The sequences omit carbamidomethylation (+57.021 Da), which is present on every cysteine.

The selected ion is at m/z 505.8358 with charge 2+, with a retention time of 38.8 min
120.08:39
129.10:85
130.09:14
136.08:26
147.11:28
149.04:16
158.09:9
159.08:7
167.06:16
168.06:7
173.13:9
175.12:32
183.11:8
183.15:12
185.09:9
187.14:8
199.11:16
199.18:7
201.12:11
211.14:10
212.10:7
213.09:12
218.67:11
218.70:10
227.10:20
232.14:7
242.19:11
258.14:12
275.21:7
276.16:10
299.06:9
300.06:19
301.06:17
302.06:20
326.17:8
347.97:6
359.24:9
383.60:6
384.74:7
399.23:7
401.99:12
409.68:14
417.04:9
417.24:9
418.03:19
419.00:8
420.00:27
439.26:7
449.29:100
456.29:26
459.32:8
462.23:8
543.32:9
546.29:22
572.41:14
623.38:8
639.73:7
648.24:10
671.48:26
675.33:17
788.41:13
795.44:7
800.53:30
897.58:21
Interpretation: LPEVIALKK (confidence 99%)
Modified residues: none; Formula: C48H87N11O12; Bonds covered: 8 of 8; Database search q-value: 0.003; From protein: Serine palmitoyltransferase 2 (SPTLC2, O15270); Neutral mass: 1009.657 Da; Order taken from the database: none
Explained peaks: 147.11 = y(1); 275.21 = y(2); 459.32 = y(4); 572.41 = y(5); 671.48 = y(6); 800.53 = y(7); 897.58 = y(8); 449.29 = y(8)(2+); 211.14 = b(2); 439.26 = b(4); 623.38 = b(6); 129.10 = y(1)-H2O; 130.09 = y(1)-NH3; 183.15 = a(2); 326.17 = int. PEV

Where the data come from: The sample was taken from Homo sapiens. Enzyme: trypsin. MS2 spectra: HCD, acquired on Q Exactive.